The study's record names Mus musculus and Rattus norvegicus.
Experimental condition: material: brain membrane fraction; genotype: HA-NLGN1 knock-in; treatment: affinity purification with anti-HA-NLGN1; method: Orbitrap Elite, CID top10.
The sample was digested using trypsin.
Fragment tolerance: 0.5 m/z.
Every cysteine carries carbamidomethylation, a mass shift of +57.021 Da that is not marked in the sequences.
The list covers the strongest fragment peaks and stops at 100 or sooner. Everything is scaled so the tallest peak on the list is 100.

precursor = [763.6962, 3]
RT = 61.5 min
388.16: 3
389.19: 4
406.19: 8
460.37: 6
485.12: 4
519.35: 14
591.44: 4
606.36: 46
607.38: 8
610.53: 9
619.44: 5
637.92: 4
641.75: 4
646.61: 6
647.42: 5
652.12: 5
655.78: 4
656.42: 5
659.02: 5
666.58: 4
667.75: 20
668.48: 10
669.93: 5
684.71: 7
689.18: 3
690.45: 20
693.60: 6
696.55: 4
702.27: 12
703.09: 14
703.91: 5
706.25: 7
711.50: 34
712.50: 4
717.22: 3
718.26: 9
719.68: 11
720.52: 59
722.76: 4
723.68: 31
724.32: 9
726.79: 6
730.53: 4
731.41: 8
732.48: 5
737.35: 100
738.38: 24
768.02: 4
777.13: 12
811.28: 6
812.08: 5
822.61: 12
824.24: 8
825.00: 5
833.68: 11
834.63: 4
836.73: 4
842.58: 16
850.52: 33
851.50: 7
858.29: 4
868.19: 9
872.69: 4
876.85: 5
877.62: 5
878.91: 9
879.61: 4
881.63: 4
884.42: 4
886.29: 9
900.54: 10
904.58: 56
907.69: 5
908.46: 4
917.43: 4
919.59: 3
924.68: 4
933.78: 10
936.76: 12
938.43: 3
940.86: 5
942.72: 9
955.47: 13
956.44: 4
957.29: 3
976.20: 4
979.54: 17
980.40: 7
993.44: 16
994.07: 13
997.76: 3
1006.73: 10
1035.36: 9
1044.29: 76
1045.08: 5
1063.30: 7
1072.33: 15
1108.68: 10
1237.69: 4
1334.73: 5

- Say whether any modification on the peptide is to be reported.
  Negative.

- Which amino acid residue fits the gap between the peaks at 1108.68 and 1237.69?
  The peaks are 129.01 apart, matching glutamate (E) with residue mass 129.04.

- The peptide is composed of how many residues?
  20 residues.

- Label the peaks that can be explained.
  406.19 y3, 519.35 y4, 606.36 y5, 737.35 y6, 850.52 y7, 979.54 y8, 1108.68 y9, 1237.69 y10, 619.44 y10(2+), 1334.73 y11, 667.75 y11(2+), 822.61 y14(2+), 878.91 y15(2+), 936.76 y16(2+), 993.44 y17(2+), 1044.29 y18(2+), 884.42 b8, 955.47 b9, 591.44 b11(2+), 655.78 b12(2+), 720.52 b13(2+), 777.13 b14(2+), 842.58 b15(2+), 886.29 b16(2+), 942.72 b17(2+), 1006.73 b18(2+), 1072.33 b19(2+), 389.19 y3-17, 610.53 y10-18(2+), 938.43 b9-17, 711.50 b13-18(2+), 607.38 y5 13C, 738.38 y6 13C, 851.50 y7 13C, 956.44 b9 13C, 980.40 y8 13C

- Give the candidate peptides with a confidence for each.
  #1 TTTNDLTHAPEEEIMSLQMK	very high, 99%

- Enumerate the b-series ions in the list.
  b8, b9, b11, b12, b13, b14, b15, b16, b17, b18 and b19.

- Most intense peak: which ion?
  The signal at m/z 737.35 corresponds to y6, namely the last 6 residues (MSLQMK), charge 1+.

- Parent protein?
  Neuroligin-1 (Nlgn1, Q99K10, Mus musculus), residues 737 to 756 (shared; other genes: 1).